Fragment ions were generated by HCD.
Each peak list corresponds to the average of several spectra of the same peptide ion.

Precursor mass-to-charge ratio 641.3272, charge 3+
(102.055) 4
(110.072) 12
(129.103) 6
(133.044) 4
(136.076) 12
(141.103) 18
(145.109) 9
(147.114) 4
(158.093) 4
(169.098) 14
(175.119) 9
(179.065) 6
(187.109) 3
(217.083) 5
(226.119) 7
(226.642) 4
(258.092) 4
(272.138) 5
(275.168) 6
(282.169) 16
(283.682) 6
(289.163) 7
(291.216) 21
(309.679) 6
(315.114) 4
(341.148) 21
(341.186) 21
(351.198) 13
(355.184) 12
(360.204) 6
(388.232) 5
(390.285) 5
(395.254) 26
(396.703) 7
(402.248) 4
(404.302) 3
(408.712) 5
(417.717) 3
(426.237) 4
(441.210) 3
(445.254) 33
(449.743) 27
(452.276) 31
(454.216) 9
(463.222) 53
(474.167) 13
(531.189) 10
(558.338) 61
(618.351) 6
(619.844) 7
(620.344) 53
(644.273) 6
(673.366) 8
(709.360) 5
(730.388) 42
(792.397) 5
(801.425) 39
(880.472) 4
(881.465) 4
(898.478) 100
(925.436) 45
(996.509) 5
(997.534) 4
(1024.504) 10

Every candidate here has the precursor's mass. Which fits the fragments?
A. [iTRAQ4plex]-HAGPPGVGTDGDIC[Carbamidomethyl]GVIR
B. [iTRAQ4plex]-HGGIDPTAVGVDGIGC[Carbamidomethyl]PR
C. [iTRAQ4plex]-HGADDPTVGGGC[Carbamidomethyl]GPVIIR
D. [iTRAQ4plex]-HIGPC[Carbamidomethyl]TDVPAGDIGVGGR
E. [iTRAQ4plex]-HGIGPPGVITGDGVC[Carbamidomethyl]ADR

Result: D, [iTRAQ4plex]-HIGPC[Carbamidomethyl]TDVPAGDIGVGGR.

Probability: 0.99
What each peak is:
898.478: y_10
558.338: y_6
463.222: b_7²⁺
925.436: b_7
730.388: y_8
801.425: y_9
445.254: y_5
452.276: b_3
449.743: y_10²⁺
395.254: b_2
341.148: int PAGD
141.103: int PA-CO
282.169: b_1
169.098: int PA
474.167: int PC[Carbamidomethyl]TD
355.184: b_5²⁺
110.072: imm H
1024.504: b_8
145.109: whole tag
175.119: y_1
454.216: b_7-H2O²⁺
673.366: y_7
396.703: b_6-H2O²⁺
289.163: y_3
226.119: int PAG
275.168: b_4²⁺
272.138: y_3-NH3
388.232: y_4
709.360: b_5
217.083: int TD
996.509: a_8
792.397: b_6-H2O
133.044: imm C(cam)
881.465: y_10-H2O iso1
880.472: y_10-H2O
158.093: y_1-NH3
315.114: int GPC[Carbamidomethyl]
226.642: b_3²⁺
258.092: int PC[Carbamidomethyl]